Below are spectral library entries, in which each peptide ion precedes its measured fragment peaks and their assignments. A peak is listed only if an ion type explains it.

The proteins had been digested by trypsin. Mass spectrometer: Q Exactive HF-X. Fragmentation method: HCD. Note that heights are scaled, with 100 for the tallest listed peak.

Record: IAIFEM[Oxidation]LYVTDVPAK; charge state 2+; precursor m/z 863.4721
[315.207, 100] [y(3)];[185.131, 49] [b(2)];[892.489, 40] [y(8)];[298.216, 28] [b(3)];[630.354, 26] [y(6)];[729.425, 24] [y(7)];[414.276, 24] [y(4)];[1428.723, 21] [y(12)];[1281.655, 20] [y(11)];[1005.579, 20] [y(9)];
[147.115, 19] [y(1)];[1152.605, 19] [y(10)];[157.136, 17] [a(2)];[120.083, 14] [imm(F)];[129.104, 13] [y(1)-H2O];[261.163, 12] [internal IF];[233.168, 12] [internal IF-CO];[721.369, 11] [b(6)];[424.156, 11] [internal FEM[Oxidation]];[537.245, 10] [internal IFEM[Oxidation]];
[461.246, 9] [internal AIFE];[529.308, 8] [y(5)];[277.123, 8] [internal FE];[136.077, 7] [imm(Y)];[1364.728, 7] [y(12)-CH4SO]
Confidence in the match: near certain

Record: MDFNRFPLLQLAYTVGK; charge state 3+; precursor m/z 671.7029
[120.083, 100] [imm(F)];[751.443, 90] [y(7)];[638.354, 88] [y(6)];[1021.501, 84] [b(8)];[136.077, 70] [imm(Y)];[129.104, 68] [y(1)-H2O];[204.137, 66] [y(2)];[147.115, 60] [y(1)];[104.055, 57] [imm(M)];[1134.583, 56] [b(9)];
[567.325, 55] [y(5)];[879.510, 54] [y(8)];[811.359, 52] [b(6)];[862.461, 49] [y(8)-NH3];[242.153, 48] [internal LQ];[247.078, 42] [b(2)];[454.713, 40] [b(7)^2];[688.369, 39] [b(11)^2];[404.255, 36] [y(4)];[303.205, 35] [y(3)];
[211.147, 30] [internal PL];[992.600, 30] [y(9)];[431.251, 29] [y(8)-H2O^2];[130.088, 28] [y(1)-NH3]
Confidence in the match: near certain

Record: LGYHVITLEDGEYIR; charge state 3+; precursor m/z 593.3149
[752.367, 100] [y(6)];[637.340, 95] [y(5)];[451.272, 62] [y(3)];[881.410, 61] [y(7)];[766.435, 52] [b(7)-H2O];[570.311, 45] [b(5)];[784.445, 44] [b(7)];[136.078, 42] [imm(Y)];[102.057, 39] [imm(E)];[175.121, 39] [y(1)];
[863.399, 30] [y(7)-H2O];[683.396, 26] [b(6)];[580.317, 23] [y(4)];[288.207, 17] [y(2)];[471.241, 16] [b(4)]
Confidence in the match: near certain

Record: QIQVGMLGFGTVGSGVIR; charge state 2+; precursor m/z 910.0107
[1049.588, 100] [y(11)];[1350.738, 75] [y(14)];[509.279, 49] [b(5)-NH3];[1162.675, 43] [y(12)];[845.494, 43] [y(9)];[370.213, 41] [b(3)];[353.186, 41] [b(3)-NH3];[901.006, 40] [p-H2O^2];[214.158, 35] [a(2)];[1449.807, 32] [y(15)];
[242.153, 26] [b(2)];[588.355, 24] [y(6)];[352.203, 23] [b(3)-H2O];[992.564, 20] [y(10)];[1577.867, 17] [y(16)];[1293.716, 17] [y(13)];[101.073, 14] [a(1)];[175.121, 13] [y(1)];[452.257, 12] [b(4)-NH3];[640.321, 12] [b(6)-NH3];
[469.284, 10] [b(4)];[224.143, 10] [b(2)-H2O];[780.431, 9] [y(16)-H2O^2];[225.127, 9] [b(2)-NH3];[687.425, 9] [y(7)];[451.273, 8] [b(4)-H2O];[657.351, 8] [b(6)];[788.471, 8] [y(8)];[228.137, 7] [internal QV];[285.161, 6] [internal QVG];
[200.142, 6] [internal QV-CO]
Confidence in the match: near certain